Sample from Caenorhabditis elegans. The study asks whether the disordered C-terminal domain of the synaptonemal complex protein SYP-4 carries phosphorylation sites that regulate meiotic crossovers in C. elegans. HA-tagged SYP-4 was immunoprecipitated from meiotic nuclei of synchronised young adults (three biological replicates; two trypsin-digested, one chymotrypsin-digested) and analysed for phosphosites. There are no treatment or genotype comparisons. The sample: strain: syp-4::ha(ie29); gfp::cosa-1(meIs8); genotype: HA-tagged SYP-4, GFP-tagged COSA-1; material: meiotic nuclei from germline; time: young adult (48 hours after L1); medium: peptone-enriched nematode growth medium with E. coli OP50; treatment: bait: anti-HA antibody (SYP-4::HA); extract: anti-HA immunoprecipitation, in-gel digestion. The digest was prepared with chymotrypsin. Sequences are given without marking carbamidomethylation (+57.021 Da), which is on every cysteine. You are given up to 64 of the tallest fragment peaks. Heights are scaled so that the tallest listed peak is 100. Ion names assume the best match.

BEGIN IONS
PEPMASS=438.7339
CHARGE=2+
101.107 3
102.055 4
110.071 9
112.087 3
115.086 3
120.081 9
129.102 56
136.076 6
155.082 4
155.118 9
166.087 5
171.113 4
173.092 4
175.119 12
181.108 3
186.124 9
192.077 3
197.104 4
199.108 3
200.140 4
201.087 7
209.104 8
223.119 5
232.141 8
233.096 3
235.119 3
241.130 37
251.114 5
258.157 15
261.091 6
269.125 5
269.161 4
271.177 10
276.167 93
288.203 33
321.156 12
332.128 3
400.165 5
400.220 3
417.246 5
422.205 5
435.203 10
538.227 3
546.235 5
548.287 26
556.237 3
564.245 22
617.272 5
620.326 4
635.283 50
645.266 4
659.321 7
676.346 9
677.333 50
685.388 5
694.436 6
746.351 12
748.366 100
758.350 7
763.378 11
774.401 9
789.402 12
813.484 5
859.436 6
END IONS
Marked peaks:
101.107  a(1)
102.055  imm E
112.087  imm R-NH3
175.119  y(1)
200.140  b(2)
271.177  y(2)-NH3
288.203  y(2)
332.128  int(AEM)
400.220  y(3)-NH3
417.246  y(3)
548.287  y(4)
659.321  y(5)-H2O
677.333  y(5)
748.366  y(6)
Best match: KAEMELR
Confidence: 0.85
Could also be: n/a
Theoretical neutral mass: 875.4535 Da
Mass error: -0.3 ppm
Observed mass: 875.453 Da
Stretches of unproven order: none